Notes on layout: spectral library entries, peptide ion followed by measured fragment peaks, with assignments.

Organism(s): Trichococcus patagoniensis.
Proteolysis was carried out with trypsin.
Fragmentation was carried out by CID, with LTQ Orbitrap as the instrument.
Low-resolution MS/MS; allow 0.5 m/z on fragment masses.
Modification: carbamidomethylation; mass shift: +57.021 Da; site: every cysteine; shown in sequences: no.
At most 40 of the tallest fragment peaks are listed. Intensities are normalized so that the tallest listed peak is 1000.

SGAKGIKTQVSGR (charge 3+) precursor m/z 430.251
647.42 / 141 "y6"
643.16 / 129 "b7 isotope"
642.22 / 506 "b7"
572.94 / 140 "y11^2"
546.29 / 288 "y5"
537.43 / 316 "y10^2"
529.29 / 119 "b11^2 or y5-NH3"
528.52 / 118
515.37 / 74
514.14 / 333 "b6"
486.21 / 90
473.94 / 281
473.28 / 690 "y9^2"
472.03 / 86
464.26 / 129
424.31 / 97 "parent-H2O^3"
421.29 / 88
420.52 / 75
419.25 / 248 "y4 isotope"
418.24 / 1000 "y4"
411.98 / 107
405.08 / 80
401.38 / 303 "b5 or y12^3"
388.17 / 110 "y7^2"
382.40 / 193 "y11^3"
372.21 / 139 "b8^2"
363.27 / 120 "b8-H2O^2"
359.76 / 68
358.53 / 212
353.07 / 93
341.85 / 127
341.23 / 144
324.25 / 113 "y6^2 or b10^3"
319.22 / 443 "y3"
315.76 / 78
315.14 / 228
285.17 / 201
264.55 / 95
230.08 / 74
129.14 / 196
Estimated probability: 99%

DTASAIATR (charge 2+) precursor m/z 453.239
689.50 / 292 "y7"
643.52 / 135
630.25 / 94 "b7"
626.74 / 98
621.88 / 52
618.43 / 269 "y6"
612.26 / 116 "b7-H2O"
579.04 / 51
578.25 / 87
569.53 / 48
558.90 / 314
540.83 / 88
531.44 / 79
530.66 / 184
460.20 / 332 "y4"
446.73 / 78
445.83 / 84
444.09 / 1000 "parent-H2O^2"
441.08 / 329
439.64 / 57
435.03 / 201
431.22 / 160
428.18 / 246 "b5-H2O"
427.49 / 98
422.10 / 50
419.26 / 55
418.19 / 63 "a5"
409.87 / 96
403.65 / 83
375.04 / 142 "b4"
358.08 / 110
347.21 / 333 "y3"
322.26 / 74
287.91 / 51 "b3"
276.15 / 141 "y2"
269.88 / 137
262.90 / 76
216.86 / 141 "b2"
189.00 / 57 "a2"
175.14 / 49 "y1"
Estimated probability: 99%

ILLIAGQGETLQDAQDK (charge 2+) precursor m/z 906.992
1551.19 / 261
1473.73 / 202 "y14"
1423.55 / 152 "b14"
1422.93 / 70
1405.57 / 114 "b14-H2O"
1360.41 / 708 "y13"
1352.19 / 191
1343.67 / 84
1342.81 / 125
1289.31 / 1000 "y12"
1237.34 / 320 "b12"
1232.12 / 245 "y11"
1109.40 / 222 "b11"
1108.70 / 105
1104.29 / 828 "y10"
1091.25 / 154
1047.32 / 70 "y9"
996.48 / 193 "b10"
918.31 / 328 "y8"
897.99 / 161 "parent-H2O^2"
895.21 / 186 "b9"
889.33 / 168
888.51 / 131
884.41 / 115
877.70 / 169
850.02 / 92
817.14 / 200 "y7"
793.85 / 252 "y15^2"
737.13 / 238 "y14^2"
728.11 / 116 "y14-H2O^2"
709.28 / 275 "b7"
704.21 / 401 "y6"
692.06 / 103 "b7-NH3"
639.08 / 65
596.05 / 137
576.17 / 224 "y5"
523.97 / 114 "b5 or y9^2"
479.03 / 75
410.68 / 74
382.55 / 95
Estimated probability: 99%

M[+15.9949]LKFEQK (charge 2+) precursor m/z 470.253
811.12 / 96
794.37 / 63 "b6 isotope"
793.24 / 183 "b6"
775.48 / 50
729.38 / 64
711.35 / 59
680.26 / 59 "y5 isotope"
679.25 / 301 "y5"
666.29 / 95 "b5 isotope"
665.20 / 755 "b5"
647.09 / 50
601.20 / 65
551.37 / 167 "y4"
550.61 / 43
536.24 / 43 "b4"
532.80 / 43
461.82 / 237
460.93 / 219 "parent-H2O^2"
454.74 / 41
452.91 / 76
452.05 / 80
447.14 / 39
438.40 / 1000
437.74 / 135
429.73 / 263
428.84 / 87
424.57 / 52
420.72 / 113
397.19 / 54
388.81 / 47
340.19 / 39 "y5^2"
279.97 / 46
275.04 / 267 "y2"
260.86 / 55
258.35 / 193
257.47 / 158
240.07 / 55
239.08 / 66
233.17 / 118 "a2"
168.96 / 44
Estimated probability: 95%